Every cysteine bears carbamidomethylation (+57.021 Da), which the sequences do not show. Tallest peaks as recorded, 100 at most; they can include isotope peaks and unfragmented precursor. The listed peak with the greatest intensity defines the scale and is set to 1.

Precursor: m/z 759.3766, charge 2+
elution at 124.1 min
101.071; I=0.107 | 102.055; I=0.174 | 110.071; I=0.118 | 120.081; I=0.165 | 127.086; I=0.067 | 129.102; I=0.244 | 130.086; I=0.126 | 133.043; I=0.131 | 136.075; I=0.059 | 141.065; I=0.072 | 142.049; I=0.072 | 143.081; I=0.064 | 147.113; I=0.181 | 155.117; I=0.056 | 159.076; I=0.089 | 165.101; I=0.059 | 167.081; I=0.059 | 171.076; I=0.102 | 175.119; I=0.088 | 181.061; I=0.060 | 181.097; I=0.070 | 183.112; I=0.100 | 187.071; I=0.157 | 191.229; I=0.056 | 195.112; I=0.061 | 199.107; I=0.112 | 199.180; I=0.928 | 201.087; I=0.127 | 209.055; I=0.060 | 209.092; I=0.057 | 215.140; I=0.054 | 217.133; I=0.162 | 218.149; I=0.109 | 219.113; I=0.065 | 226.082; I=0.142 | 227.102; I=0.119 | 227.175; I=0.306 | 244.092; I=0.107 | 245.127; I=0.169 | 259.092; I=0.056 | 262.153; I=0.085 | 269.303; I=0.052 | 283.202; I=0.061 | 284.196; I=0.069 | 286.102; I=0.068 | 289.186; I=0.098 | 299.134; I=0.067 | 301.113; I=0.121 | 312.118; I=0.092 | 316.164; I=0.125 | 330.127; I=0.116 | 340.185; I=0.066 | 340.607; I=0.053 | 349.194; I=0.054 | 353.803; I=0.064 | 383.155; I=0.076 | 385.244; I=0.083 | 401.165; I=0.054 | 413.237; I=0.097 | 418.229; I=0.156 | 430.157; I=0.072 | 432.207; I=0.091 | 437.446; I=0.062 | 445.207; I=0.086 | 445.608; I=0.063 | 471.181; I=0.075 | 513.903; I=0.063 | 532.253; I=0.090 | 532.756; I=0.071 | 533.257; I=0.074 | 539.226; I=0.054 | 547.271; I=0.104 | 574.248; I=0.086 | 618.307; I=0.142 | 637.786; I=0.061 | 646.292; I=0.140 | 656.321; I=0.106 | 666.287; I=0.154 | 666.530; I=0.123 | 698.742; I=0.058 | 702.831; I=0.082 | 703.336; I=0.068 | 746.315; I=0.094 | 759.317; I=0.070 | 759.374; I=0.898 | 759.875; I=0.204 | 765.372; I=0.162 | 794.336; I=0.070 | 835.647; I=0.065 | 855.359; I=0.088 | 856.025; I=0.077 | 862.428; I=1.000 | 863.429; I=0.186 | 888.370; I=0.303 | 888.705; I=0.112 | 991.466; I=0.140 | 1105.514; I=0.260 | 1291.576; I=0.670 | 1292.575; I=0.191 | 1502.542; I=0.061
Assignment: LIGENEPFAEEAAK
Posterior probability: 0.99
Modified residues: none; Molecular formula: C67H104N16O24; Monoisotopic mass: 1516.7409 Da; Precursor mass error: -1.5 ppm; Cleavages seen: 13 of 13; Measured neutral mass: 1516.739 Da; Order not fixed by the main ion series: none
Explained peaks:
y8 862.428
a2 199.180
parent(2+) 759.374
y12 1291.576
b2 227.175
y10 1105.514
y1-H2O 129.102
parent(2+) 13C 759.875
y12 13C 1292.575
y8 13C 863.429
y1 147.113
Imm-E 102.055
internal-PF 245.127
Imm-F 120.081
internal-PF-CO 217.133
y7 765.372
internal-GE 187.071
y4 418.229
y6 618.307
internal-EN-H2O 226.082
y12(2+) 646.292
y9 991.466
internal-AE 201.087
y1-NH3 130.086
internal-PFA 316.164
internal-GEN 301.113
internal-EP 227.102
internal-AEE 330.127
internal-EP-CO 199.107
y2 218.149
internal-EN 244.092
b6 656.321
y5 547.271
y3 289.186
b4 413.237
internal-AEE-H2O 312.118
internal-GE-CO 159.076
internal-EPFA 445.207
internal-PFAEE 574.248
a4 385.244
y13(2+) 702.831
internal-GENE 430.157
b3 284.196
y13(2+) 13C 703.336
internal-FA 219.113
internal-AA 143.081
internal-EP-H2O 209.092
internal-EE 259.092
internal-AEEA 401.165

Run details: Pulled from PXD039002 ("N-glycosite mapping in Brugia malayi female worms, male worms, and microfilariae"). Derived from Brugia malayi. Conditions of this sample: material: whole worms; time: adult male; treatment: PNGase F deglycosylation in 18O water; extract: total tryptic peptides (no enrichment). The proteins had been digested by trypsin. Measured on Q Exactive.